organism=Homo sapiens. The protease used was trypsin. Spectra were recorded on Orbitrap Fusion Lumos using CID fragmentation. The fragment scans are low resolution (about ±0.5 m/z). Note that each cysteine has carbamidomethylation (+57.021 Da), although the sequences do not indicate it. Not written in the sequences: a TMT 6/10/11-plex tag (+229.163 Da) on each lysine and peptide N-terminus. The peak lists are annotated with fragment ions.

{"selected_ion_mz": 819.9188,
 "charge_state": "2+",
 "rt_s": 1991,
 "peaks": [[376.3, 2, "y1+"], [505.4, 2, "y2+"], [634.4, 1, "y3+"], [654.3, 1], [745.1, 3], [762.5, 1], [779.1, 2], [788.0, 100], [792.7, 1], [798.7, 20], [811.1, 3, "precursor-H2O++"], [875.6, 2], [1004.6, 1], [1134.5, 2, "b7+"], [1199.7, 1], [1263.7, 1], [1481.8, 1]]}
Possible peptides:
#1 EM(ox)EELQEEK (confidence 0.90)
Monoisotopic mass: 1637.8224 Da
Precursor error: +0.4 ppm
Share of listed intensity explained: 6%
Cleavages seen: 3 of 8
From protein: Zinc finger E-box-binding homeobox 1 (ZEB1, P37275)
Location: 1046-1054
Species: Homo sapiens
Observed mass: 1637.823 Da